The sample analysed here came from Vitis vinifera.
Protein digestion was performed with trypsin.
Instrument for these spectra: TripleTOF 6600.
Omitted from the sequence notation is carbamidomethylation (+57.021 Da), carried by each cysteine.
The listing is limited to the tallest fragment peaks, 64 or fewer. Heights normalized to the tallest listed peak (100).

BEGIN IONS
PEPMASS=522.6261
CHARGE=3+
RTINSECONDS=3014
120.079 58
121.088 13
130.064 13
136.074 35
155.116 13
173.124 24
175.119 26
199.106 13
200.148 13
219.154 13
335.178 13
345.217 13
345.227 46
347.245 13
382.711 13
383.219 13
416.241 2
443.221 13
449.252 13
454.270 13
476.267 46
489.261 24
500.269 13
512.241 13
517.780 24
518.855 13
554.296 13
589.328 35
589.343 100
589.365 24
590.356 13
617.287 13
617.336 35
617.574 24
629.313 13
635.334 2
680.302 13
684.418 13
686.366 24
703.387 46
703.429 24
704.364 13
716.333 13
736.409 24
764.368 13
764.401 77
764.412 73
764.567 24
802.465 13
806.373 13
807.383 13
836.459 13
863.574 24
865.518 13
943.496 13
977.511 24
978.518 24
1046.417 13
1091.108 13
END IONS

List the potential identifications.
RPSLYFVNLMAVR
Conf.: 0.99

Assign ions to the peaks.
120.079 = F immonium, 136.074 = Y immonium, 175.119 = y1+, 345.227 = y3+, 382.711 = b6++, 383.219 = b6++ isotope, 454.270 = b4+, 476.267 = y4+, 489.261 = b8++, 589.343 = y5+, 590.356 = y5+ isotope, 617.336 = b5+, 686.366 = y6-NH3+, 703.387 = y6+, 736.409 = a6+, 764.412 = b6+, 802.465 = y7+, 977.511 = b8+, 978.518 = b8+ isotope

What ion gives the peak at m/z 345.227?
The peak at m/z 345.227 belongs to y3+, i.e. the last 3 residues (AVR), charge 1+.

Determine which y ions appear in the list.
y1, y3, y4, y5, y6 and y7.

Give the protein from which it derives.
Peptidase A1 domain-containing protein (VitviT2T_020228, A0ABY9D3Q3), residues 279 to 291 (shared; other genes: 3).

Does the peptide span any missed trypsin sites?
No site was missed.